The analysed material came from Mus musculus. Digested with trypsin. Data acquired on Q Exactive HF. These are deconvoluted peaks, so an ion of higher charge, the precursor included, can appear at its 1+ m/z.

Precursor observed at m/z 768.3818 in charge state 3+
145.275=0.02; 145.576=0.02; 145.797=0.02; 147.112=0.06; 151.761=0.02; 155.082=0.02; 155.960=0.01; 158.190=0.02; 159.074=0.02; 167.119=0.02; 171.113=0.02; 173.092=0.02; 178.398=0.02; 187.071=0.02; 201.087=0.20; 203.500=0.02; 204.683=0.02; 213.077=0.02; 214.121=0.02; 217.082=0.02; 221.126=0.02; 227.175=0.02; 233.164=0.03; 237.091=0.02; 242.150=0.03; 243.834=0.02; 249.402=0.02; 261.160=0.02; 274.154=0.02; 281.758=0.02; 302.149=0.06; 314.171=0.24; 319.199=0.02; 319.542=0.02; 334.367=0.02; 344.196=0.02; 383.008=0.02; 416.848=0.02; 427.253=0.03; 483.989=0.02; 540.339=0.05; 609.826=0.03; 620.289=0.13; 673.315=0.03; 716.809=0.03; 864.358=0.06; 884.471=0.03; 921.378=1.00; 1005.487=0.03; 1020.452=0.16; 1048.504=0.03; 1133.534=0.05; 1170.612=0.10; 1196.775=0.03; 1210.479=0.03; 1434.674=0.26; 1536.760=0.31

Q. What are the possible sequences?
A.
#1 AELLLAEEPGFLVGEDGEDTAK - high

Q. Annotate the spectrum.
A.
- 921.378: y9
- 1434.674: y14
- 314.171: b3
- 201.087: b2
- 1020.452: y10
- 620.289: y6
- 1170.612: b11
- 147.112: y1
- 302.149: internal PGF
- 864.358: y8
- 540.339: b5
- 1133.534: y11
- 427.253: b4
- 233.164: internal FL-CO
- 319.199: y3
- 227.175: internal LL
- 261.160: internal FL
- 173.092: a2
- 217.082: internal DT
- 155.082: internal PG
- 187.071: internal GE